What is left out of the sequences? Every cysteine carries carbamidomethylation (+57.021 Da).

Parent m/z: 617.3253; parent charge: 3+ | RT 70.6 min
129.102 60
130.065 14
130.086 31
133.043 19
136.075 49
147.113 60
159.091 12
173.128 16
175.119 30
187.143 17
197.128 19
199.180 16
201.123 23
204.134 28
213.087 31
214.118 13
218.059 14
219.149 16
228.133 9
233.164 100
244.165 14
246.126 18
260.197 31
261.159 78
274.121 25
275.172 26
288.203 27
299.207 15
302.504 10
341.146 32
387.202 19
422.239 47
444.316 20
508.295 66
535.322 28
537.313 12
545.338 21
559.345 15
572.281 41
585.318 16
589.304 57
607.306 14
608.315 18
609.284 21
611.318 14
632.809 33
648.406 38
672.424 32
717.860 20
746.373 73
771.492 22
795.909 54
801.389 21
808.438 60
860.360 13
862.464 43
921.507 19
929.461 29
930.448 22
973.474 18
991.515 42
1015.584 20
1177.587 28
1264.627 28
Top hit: KFNAQPDQLCLIFAGK (prob. 99%)
Elemental formula: C84H132N22O23S
Error: -0.8 ppm
Backbone bonds with an ion: 9 of 15
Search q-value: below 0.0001
Protein: Ubiquilin-like protein (100114641, A0A7M7HEF8)
Residues: 42-57
Organism: Nasonia vitripennis
Observed mass: 1848.954 Da
Interpreted peaks: 147.113 = y1 +K, 204.134 = y2 +G, 275.172 = y3 +A, 422.239 = y4 +F, 535.322 = y5 +I, 648.406 = y6 +L, 808.438 = y7 +C, 589.304 = b5, 801.389 = b7 +PD, 129.102 = y1-H2O, 130.086 = y1-NH3, 572.281 = b5-NH3, 611.318 = p-H2O+++, 341.146 = internal QPD, 387.202 = internal LCL, 133.043 = C(cam) immonium
Looks chimeric with: CGPM(+15.99)VLDALIK/2 at m/z 616.82, with 218.059 = b2, 260.197 = y2, 444.316 = y4, 559.345 = y5, 672.424 = y6, 771.492 = y7, 860.360 = b8, 1015.584 = y9

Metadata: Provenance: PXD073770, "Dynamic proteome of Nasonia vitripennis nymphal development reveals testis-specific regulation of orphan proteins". The analysed material came from Nasonia vitripennis. Cleavage enzyme: trypsin. Mass spectrometer: Q Exactive HF.